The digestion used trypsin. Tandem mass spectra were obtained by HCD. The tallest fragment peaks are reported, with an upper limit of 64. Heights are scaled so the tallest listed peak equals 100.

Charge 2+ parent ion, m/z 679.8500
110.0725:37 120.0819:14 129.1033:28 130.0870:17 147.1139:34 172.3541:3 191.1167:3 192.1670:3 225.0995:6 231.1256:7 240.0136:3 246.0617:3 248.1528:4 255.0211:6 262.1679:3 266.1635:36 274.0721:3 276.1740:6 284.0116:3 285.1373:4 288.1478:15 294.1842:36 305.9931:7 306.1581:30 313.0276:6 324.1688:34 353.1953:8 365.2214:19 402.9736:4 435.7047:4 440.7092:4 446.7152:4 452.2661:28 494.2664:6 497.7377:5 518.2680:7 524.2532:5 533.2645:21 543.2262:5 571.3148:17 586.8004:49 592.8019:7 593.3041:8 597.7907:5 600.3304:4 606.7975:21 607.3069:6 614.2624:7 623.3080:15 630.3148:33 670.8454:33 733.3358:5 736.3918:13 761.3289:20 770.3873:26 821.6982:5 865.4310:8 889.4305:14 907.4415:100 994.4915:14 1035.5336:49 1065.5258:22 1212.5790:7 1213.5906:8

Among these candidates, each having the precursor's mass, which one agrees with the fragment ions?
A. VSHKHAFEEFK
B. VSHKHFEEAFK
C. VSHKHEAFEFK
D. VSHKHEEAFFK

It's B: VSHKHFEEAFK. Matched b and y fragment ions: 14 for A, 21 for B, 14 for C and 14 for D.

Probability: 99%
Fragment assignments:
- y7, 907.4415
- y8, 1035.5336
- y9²⁺, 586.8004
- imm. H, 110.0725
- internal-HK, 266.1635
- y2, 294.1842
- b3, 324.1688
- y1, 147.1139
- precursor-H2O²⁺, 670.8454
- y10²⁺, 630.3148
- b3-H2O, 306.1581
- b4, 452.2661
- y1-H2O, 129.1033
- y6, 770.3873
- b9, 1065.5258
- b10²⁺, 606.7975
- b9²⁺, 533.2645
- y3, 365.2214
- b5-H2O, 571.3148
- y1-NH3, 130.0870
- y5, 623.3080
- b8, 994.4915
- y7-H2O, 889.4305
- imm. F, 120.0819
- b6, 736.3918
- b7, 865.4310
- internal-SHK, 353.1953
- b10 13C, 1213.5906
- y8²⁺, 518.2680
- b10, 1212.5790
- internal-SH, 225.0995
- y4, 494.2664
- y2-H2O, 276.1740
- b10-H2O²⁺, 597.7907
- b9-H2O²⁺, 524.2532
- b8²⁺, 497.7377
- internal-HFEE, 543.2262
- internal-HF, 285.1373